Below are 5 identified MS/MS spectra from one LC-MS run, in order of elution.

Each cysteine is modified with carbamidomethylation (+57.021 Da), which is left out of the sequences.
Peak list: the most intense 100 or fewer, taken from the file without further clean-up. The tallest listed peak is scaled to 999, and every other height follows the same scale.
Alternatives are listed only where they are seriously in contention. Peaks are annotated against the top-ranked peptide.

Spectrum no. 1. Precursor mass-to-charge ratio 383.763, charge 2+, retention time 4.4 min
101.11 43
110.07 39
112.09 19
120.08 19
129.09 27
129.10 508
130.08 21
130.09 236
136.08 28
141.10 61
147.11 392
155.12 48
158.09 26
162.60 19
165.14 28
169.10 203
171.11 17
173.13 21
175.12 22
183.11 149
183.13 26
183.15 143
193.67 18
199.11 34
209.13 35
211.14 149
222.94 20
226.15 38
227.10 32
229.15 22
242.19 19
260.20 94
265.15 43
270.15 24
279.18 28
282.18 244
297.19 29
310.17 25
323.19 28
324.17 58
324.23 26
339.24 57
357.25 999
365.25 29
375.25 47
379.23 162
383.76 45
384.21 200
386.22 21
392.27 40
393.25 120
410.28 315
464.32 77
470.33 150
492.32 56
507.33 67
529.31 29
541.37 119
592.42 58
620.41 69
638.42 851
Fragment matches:
y1+	147.11
y2+	260.20
y3+	357.25
y4+	470.33
y5+	541.37
y6+	638.42
b2+	226.15
b3+	297.19
b4+	410.28
b5+	507.33
b6+	620.41
y1-H2O+	129.10
y1-NH3+	130.09
y2-H2O+	242.19
y3-H2O+	339.24
b2-NH3+	209.13
b3-H2O+	279.18
b4-H2O+	392.27
b4-NH3+	393.25
a1+	101.11
a6+	592.42
precursor-NH3++	375.25
precursor++	383.76
internal-PA-CO	141.10
internal-PA	169.10
internal-LP-CO	183.15
internal-LP	211.14
internal-PAL	282.18
internal-LPL	324.23
internal-PALP	379.23
internal-PALPL	492.32
Peptide call: KPALPLK
ID confidence: almost certain
Elemental formula: C37H67N9O8
Calculated mass: 765.5113 Da
Backbone bonds with an ion: 6 of 6

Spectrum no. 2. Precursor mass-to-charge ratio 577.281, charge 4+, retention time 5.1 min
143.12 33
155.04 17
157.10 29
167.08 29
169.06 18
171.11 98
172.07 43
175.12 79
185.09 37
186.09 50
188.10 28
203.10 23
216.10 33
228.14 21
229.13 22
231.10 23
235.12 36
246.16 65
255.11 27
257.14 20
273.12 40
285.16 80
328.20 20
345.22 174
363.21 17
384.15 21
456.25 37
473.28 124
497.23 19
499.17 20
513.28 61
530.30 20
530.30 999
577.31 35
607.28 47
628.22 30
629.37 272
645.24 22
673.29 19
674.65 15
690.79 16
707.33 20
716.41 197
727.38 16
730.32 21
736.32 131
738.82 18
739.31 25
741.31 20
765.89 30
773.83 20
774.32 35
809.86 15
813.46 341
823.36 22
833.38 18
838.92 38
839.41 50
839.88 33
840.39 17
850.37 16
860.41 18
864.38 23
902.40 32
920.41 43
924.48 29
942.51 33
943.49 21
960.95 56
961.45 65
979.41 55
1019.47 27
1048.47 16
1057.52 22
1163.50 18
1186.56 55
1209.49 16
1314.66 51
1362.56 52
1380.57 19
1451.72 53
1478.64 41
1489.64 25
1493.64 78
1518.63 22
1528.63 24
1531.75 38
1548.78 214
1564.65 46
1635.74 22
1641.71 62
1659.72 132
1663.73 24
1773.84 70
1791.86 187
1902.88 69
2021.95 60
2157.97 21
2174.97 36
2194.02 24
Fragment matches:
y1+	175.12
y2+	246.16
y3+	345.22
y4+	473.28
y5+	530.30
y6+	629.37
y7+	716.41
y8+	813.46
y9+	942.51
y10+	1057.52
y11+	1186.56
y12+	1314.66
y13+	1451.72
y14+	1548.78
y16++	838.92
y17+	1791.86
y18++	960.95
y19+	2021.95
y19+++	674.65
b2+	171.11
b3+	285.16
b14+	1493.64
y2-NH3+	229.13
y3-NH3+	328.20
y4-NH3+	456.25
y5-NH3+	513.28
y5-NH3++	257.14
y9-H2O+	924.48
y14-NH3+	1531.75
y14-H2O++	765.89
y17-H2O+	1773.84
y18-H2O+	1902.88
b5-H2O+	497.23
b8-NH3+	741.31
b14-NH3++	738.82
b16-H2O+	1659.72
a2+	143.12
internal-VG	157.10
internal-PS-H2O	167.08
internal-GN	172.07
internal-PS	185.09
internal-GQ	186.09
internal-NT-CO	188.10
internal-TE-CO	203.10
internal-NT	216.10
internal-TE	231.10
internal-PH	235.12
internal-GNT-H2O	255.11
internal-GNT	273.12
internal-PHK	363.21
internal-PHKED	607.28
internal-PHKEDE	736.32
y18++ M+1	961.45
Peptide call: IGNTEDGAPHKEDEPSVGQVAR
ID confidence: almost certain
Elemental formula: C95H152N30O37
Calculated mass: 2305.0935 Da
Backbone bonds with an ion: 19 of 21

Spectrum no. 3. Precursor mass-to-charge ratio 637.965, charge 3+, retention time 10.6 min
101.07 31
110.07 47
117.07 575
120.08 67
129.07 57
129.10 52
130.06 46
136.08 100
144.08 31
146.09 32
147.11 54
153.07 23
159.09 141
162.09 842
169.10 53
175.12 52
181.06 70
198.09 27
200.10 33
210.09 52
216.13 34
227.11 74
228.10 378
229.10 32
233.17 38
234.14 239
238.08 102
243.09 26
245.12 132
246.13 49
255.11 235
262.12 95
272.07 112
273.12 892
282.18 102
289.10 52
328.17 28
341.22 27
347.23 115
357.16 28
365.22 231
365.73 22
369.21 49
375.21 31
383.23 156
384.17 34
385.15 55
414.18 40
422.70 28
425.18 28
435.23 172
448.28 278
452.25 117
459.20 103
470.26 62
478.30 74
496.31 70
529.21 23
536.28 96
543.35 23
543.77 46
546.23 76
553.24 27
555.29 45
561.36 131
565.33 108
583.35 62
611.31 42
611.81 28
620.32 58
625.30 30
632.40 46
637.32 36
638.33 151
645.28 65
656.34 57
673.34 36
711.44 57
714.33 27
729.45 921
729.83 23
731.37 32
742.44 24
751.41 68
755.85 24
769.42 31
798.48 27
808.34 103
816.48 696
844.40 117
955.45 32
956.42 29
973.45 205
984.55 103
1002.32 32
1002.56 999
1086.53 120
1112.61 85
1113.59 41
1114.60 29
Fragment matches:
y1+	175.12
y3+	435.23
y4+	536.28
y5+	673.34
y7+	844.40
y7++	422.70
y8+	973.45
y9+	1086.53
y9++	543.77
y10++	625.30
y12++	755.85
b2+	289.10
y5-H2O++	328.17
y8-H2O+	955.45
y8-NH3+	956.42
b2-NH3+	272.07
b3-H2O+	384.17
b3-NH3+	385.15
b5-H2O+	645.28
b6-H2O+	808.34
a1+	101.07
Imm-H	110.07
Imm-F	120.08
Imm-Y	136.08
Peptide call: QCIFNYLENGHTPYR
ID confidence: highly likely
Elemental formula: C85H122N24O25S
Calculated mass: 1910.8734 Da
Backbone bonds with an ion: 10 of 14

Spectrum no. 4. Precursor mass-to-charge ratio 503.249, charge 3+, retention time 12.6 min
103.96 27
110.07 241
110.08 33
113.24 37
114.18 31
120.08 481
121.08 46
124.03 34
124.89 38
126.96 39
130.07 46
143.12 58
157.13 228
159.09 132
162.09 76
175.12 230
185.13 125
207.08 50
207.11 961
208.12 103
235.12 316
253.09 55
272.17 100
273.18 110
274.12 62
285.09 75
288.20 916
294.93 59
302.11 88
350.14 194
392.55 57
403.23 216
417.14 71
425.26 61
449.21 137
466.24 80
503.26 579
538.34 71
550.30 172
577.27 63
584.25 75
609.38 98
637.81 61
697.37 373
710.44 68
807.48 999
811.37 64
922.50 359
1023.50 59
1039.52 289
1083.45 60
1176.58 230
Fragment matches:
y1+	175.12
y2+	288.20
y3+	403.23
y4+	550.30
y5+	697.37
y8+	1039.52
y9+	1176.58
b5+	584.25
b7+	811.37
a2+	207.11
internal-PH	235.12
internal-PHD	350.14
internal-PHDV	449.21
internal-PHDVQ	577.27
Imm-H	110.07
Imm-F	120.08
Imm-F M+1	121.08
a2+ M+1	208.12
Peptide call: SFPHDVQFFDLR
ID confidence: almost certain
Elemental formula: C71H98N18O19
Calculated mass: 1506.7256 Da
Backbone bonds with an ion: 8 of 11

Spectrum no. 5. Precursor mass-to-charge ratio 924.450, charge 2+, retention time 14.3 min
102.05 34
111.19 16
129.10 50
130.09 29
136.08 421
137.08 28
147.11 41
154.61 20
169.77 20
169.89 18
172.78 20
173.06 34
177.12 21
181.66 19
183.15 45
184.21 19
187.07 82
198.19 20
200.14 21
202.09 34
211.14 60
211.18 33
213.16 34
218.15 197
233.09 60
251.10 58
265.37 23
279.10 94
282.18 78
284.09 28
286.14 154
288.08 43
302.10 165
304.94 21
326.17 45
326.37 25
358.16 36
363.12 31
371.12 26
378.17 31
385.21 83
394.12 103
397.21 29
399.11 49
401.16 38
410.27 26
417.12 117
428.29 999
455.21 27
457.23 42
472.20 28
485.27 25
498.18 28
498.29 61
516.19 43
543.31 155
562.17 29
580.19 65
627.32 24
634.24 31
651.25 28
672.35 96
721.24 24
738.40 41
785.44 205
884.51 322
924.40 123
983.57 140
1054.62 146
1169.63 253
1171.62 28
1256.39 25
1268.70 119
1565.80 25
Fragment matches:
y1+	147.11
y2+	218.15
y4+	428.29
y5+	543.31
y6+	672.35
y7+	785.44
y8+	884.51
y9+	983.57
y10+	1054.62
y11+	1169.63
y12+	1268.70
b2+	279.10
b3+	394.12
b5+	580.19
y1-H2O+	129.10
y1-NH3+	130.09
y2-H2O+	200.14
b5-H2O+	562.17
a2+	251.10
internal-DG	173.06
internal-PL-CO	183.15
internal-GE	187.07
internal-PL	211.14
internal-VL	213.16
internal-PLA	282.18
internal-DGE-H2O	284.09
internal-GEV	286.14
internal-DDG	288.08
internal-DGE	302.10
internal-DPL	326.17
internal-LED	358.16
internal-VDAV	385.21
internal-DPLA	397.21
internal-DDGE	417.12
internal-LEDP	455.21
internal-VLED	457.23
Imm-E	102.05
Imm-Y	136.08
Imm-Y M+1	137.08
Peptide call: YDDGEVDAVVLEDPLAK
ID confidence: almost certain
Elemental formula: C81H126N18O31
Calculated mass: 1846.8836 Da
Backbone bonds with an ion: 13 of 16

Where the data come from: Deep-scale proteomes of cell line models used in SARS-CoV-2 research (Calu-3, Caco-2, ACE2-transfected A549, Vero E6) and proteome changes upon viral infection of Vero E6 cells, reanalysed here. The protein sample was treated with trypsin for digestion. The instrument in this experiment was Orbitrap Fusion Lumos.